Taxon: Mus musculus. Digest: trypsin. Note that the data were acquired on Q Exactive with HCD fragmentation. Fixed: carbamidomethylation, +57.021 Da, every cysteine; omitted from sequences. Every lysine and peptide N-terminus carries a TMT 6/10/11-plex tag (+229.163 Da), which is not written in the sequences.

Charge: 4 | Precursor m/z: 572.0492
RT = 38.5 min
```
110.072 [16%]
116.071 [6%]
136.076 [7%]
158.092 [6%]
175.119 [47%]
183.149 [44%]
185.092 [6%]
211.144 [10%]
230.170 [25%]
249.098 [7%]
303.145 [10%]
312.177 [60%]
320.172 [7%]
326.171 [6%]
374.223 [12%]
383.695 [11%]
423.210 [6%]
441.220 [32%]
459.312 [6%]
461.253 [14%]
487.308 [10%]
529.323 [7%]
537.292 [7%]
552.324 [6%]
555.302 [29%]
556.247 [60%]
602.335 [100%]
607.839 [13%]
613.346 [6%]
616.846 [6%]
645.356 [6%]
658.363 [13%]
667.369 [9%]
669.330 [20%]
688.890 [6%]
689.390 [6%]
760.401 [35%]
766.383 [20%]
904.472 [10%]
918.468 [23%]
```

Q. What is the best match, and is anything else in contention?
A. GSLDYRPLTTADPIDEHR (confidence 99%)

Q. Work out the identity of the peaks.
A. 602.335 is b4 | 312.177 is y2 | 556.247 is y4 | 175.119 is y1 | 183.149 is internal-PL-CO | 760.401 is b12(2+) | 441.220 is y3 | 230.170 is tag ion | 669.330 is y5 | 766.383 is y6 | 110.072 is Imm-H | 461.253 is b6(2+) | 607.839 is b9-H2O(2+) | 658.363 is b10-H2O(2+) | 374.223 is b2 | 383.695 is y6(2+) | 487.308 is b3 | 211.144 is internal-PL | 904.472 is b6-NH3 | 667.369 is b10(2+) | 320.172 is internal-YR | 136.076 is Imm-Y | 616.846 is b9(2+) | 158.092 is y1-NH3 | 326.171 is internal-DPI | 459.312 is a3 | 423.210 is y11(3+)

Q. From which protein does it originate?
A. Kinesin-like protein KIF2A (Kif2a, P28740), residues 205 to 222.

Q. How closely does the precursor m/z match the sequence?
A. m/z calculated: 572.0485. Resulting error: +1.1 ppm.

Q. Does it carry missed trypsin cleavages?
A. Zero missed sites.

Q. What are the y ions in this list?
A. y1, y2, y3, y4, y5, y6 and y11.